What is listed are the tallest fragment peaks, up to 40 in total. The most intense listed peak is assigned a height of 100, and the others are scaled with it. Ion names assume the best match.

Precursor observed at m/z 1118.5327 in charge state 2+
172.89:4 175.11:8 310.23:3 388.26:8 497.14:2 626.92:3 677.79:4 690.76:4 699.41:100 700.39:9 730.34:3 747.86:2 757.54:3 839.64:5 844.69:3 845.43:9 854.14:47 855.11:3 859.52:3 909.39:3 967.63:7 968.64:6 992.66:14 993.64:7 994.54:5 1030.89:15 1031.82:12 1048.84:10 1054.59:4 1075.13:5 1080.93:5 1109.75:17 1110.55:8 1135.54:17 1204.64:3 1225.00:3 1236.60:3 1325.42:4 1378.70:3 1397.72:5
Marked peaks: {"y(15)++": 699.41, "y(18)++": 854.14, "p-H2O++": 1109.75, "y(21)-H2O++": 1030.89, "y(3)": 388.26, "y(1)": 175.11, "y(15)": 1397.72, "b(8)": 839.64}
Sequence: ASLEEPPDGPSAGQATGPGEGRR
Match confidence: 0.90
Modified residues: none; Elemental formula: C91H146N30O36; Theoretical neutral mass: 2235.0516 Da; Precursor error: -0.3 ppm; Cleavages seen: 4 of 22; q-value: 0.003; Protein: Phosphatidylserine synthase 2 (PTDSS2, Q9BVG9); Residues whose order the peaks leave open: A1-E5, P6-D8, G9-E20, G21-R22

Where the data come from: This sample is of Homo sapiens origin. Protease: trypsin. Peptides were fragmented with HCD and the spectra were recorded on Orbitrap Fusion. The fragment scans are low resolution (about ±0.5 m/z).